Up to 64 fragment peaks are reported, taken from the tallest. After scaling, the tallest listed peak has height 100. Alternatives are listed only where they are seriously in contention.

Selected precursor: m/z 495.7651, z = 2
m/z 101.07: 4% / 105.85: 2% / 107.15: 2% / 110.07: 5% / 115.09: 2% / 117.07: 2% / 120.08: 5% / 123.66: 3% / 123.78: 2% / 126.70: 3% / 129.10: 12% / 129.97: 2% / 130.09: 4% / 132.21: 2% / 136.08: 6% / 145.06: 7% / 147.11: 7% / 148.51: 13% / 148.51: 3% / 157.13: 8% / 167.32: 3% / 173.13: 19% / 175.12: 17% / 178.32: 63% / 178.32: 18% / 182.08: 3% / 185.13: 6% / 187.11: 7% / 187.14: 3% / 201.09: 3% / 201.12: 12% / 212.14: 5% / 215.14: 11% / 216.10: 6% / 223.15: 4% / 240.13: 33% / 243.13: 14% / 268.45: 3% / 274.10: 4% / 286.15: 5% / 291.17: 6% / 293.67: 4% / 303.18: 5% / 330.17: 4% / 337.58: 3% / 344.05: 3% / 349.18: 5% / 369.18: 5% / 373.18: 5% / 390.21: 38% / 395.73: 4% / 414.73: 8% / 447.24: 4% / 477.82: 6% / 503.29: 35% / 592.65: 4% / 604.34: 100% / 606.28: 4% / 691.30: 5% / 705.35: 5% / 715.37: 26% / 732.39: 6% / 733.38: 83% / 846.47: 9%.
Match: GSLETLSQR
Estimated confidence: 0.99
Chemical formula: C40H71N13O16
Precursor error: +1.5 ppm
Backbone bonds with an ion: 7 of 8
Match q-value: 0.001
Measured neutral mass: 989.516 Da
Stretches of unproven order: G1-S2
Assignments: 101.07 = Q immonium, 117.07 = a2, 145.06 = b2, 173.13 = int SL-28, 175.12 = y1, 187.14 = int TL-28, 201.12 = int SL, 215.14 = int TL, 216.10 = int SQ, 240.13 = b3-18, 243.13 = int LE, 286.15 = y2-17, 293.67 = y5-18(2+), 303.18 = y2, 330.17 = int SLE, 369.18 = b4-18, 373.18 = y3-17, 390.21 = y3, 414.73 = y7-18(2+), 503.29 = y4, 604.34 = y5, 715.37 = y6-18, 733.38 = y6, 846.47 = y7

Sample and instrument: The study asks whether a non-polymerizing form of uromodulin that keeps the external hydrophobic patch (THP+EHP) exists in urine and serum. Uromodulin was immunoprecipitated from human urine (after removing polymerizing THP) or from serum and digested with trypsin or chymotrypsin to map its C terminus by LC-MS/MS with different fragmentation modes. Sample details: organism: Homo sapiens; method: Orbitrap Fusion Lumos, trypsin digest, EThcD. Peptides were generated by digestion with trypsin. Fragmentation method: HCD.